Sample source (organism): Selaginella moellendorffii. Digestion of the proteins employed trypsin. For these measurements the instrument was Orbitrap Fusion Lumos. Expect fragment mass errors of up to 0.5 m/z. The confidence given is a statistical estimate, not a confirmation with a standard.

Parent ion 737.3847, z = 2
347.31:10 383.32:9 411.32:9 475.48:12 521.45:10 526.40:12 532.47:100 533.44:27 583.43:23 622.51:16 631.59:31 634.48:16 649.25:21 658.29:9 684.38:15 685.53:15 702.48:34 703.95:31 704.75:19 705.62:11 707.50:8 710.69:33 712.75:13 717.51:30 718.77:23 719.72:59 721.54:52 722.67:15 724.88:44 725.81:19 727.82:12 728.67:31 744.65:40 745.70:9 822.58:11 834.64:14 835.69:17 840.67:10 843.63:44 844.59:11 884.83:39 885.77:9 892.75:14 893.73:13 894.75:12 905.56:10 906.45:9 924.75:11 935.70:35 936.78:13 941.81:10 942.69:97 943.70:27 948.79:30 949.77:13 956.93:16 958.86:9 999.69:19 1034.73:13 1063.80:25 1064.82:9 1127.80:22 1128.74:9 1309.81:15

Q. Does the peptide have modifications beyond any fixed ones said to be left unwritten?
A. Yes, it bears cyclisation to pyroglutamate on the N-terminus.

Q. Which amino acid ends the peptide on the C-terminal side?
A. That is lysine (K).

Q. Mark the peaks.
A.
m/z 532.47: y6
m/z 942.69: b9
m/z 843.63: b8
m/z 744.65: y8
m/z 631.59: y7
m/z 728.67: prec-18^2
m/z 948.79: y10
m/z 943.70: b9 isotope
m/z 533.44: y6 isotope
m/z 1063.80: y11
m/z 583.43: b6
m/z 1127.80: b12
m/z 999.69: b10
m/z 1309.81: b14-18
m/z 949.77: y10 isotope
m/z 526.40: b5
m/z 475.48: y5
m/z 844.59: b8 isotope
m/z 347.31: y3
m/z 745.70: y8 isotope
m/z 411.32: b4
m/z 1128.74: b12 isotope
m/z 1064.82: y11 isotope
m/z 383.32: a4

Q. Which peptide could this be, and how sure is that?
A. [Gln->pyro-Glu]-QADIDGFLVGGASLK
Confidence: 99%